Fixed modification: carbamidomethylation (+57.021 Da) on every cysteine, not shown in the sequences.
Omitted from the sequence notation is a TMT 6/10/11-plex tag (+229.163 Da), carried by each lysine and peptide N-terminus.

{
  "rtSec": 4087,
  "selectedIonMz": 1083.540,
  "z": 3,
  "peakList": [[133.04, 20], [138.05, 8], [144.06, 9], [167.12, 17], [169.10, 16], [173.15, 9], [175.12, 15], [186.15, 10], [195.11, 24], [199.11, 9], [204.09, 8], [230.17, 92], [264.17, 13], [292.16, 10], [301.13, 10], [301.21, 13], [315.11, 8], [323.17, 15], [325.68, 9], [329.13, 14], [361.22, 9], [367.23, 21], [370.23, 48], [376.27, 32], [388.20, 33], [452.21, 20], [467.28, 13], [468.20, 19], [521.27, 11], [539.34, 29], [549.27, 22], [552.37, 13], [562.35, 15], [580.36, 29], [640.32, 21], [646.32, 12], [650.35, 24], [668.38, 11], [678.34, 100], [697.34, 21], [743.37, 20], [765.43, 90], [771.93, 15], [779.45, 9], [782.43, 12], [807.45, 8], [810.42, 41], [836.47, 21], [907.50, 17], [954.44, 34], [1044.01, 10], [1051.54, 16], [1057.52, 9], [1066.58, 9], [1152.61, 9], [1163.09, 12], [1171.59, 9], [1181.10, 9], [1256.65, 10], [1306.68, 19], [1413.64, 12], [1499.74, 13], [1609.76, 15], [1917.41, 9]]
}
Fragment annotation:
376.27	y1+ +K
539.34	y2+ +Y
668.38	y3+ +E
765.43	y4+ +P
836.47	y5+ +A
907.50	y6+ +A
1152.61	y9+ +SSA
1306.68	y11+ +PG
301.21	b1+ +A
468.20	b2+ +S(+79.97)
678.34	b4+ +PL
370.23	b2-H3PO4+
467.28	b3-H3PO4+
580.36	b4-H3PO4+
650.35	a4+
292.16	PPP internal
315.11	CPG internal
323.17	PPGA internal
329.13	PAC internal
452.21	PPGAE internal
549.27	PPPGAE internal
133.04	imm C(cam)
230.17	cleaved tag
Interpretation: AS(+79.97)PLPPPPPPPGAEPACPGSSAAAPEYK
ID confidence: highly likely
Lower-ranked matches: none in contention
Formula: C138[13C]8H225N32[15N]2O45PS
Calculated monoisotopic mass: 3247.6030 Da
Matched intensity: 54%
Bonds covered: 11 of 27
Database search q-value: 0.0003
Neutral mass: 3247.598 Da

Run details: The sample originates from Homo sapiens. Proteolytic enzyme: trypsin. The instrument used was Q Exactive.